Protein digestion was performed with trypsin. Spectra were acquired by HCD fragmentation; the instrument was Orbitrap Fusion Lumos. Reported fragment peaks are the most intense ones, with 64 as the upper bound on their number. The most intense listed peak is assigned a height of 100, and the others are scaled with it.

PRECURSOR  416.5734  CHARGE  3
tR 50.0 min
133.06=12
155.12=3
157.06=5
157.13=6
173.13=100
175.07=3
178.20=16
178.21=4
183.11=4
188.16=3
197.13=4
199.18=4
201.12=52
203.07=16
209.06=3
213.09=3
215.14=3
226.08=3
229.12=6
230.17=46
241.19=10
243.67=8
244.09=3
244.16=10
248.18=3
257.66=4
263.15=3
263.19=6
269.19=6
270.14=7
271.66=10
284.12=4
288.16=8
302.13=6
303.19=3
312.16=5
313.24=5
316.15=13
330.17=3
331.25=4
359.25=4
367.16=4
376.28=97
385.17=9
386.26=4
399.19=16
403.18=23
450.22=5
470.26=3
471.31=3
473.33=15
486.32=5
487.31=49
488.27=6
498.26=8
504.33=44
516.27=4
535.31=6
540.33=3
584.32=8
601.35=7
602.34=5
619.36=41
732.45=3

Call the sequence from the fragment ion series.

The precursor is at m/z 416.5734, its charge is 3+, and its neutral mass is 1246.698 Da.

The y-ion series, read from the C-terminus, with a start of 19.018 (water plus a proton):
y1 376.28: +357.26 = K(+229.16)
y2 504.33: +128.05 = Q
y3 619.36: +115.03 = D
y4 732.45: +113.09 = L/I
From the last y ion to the intact peptide (MH+): 515.26 = residues left unassigned

b ladder (N-terminus first), start = proton (1.007):
b2 201.12: +200.11 = a mass that would fit L/I + S, or T + V
b3 288.16: +87.04 = S
b4 403.18: +115.02 = D
b5 516.27: +113.09 = L/I

Partial sequence: [200.11]SDLLDQK(+229.16). L stands for leucine or isoleucine, which have the same mass.

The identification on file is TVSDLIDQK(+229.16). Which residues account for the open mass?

200.11 = TV (calculated 200.116)
Total: 1246.697 Da calculated, 1246.698 Da from the precursor.

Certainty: 99%
Interpreted peaks:
a2	173.13
internal SD-CO	175.07
b2-H2O	183.11
b2	201.12
internal SD	203.07
internal DL	229.12
whole tag	230.17
internal DQ	244.09
y2-NH3++	244.16
b3-H2O	270.14
internal VSD-H2O	284.12
b3	288.16
internal VSD	302.13
internal SDL	316.15
y1-NH3	359.25
y1	376.28
b4-H2O	385.17
b4	403.18
internal LIDQ	470.26
y2-H2O	486.32
y2-NH3	487.31
a5	488.27
b5-H2O	498.26
y2	504.33
b5	516.27
y3-H2O	601.35
y3-NH3	602.34
y3	619.36
y4	732.45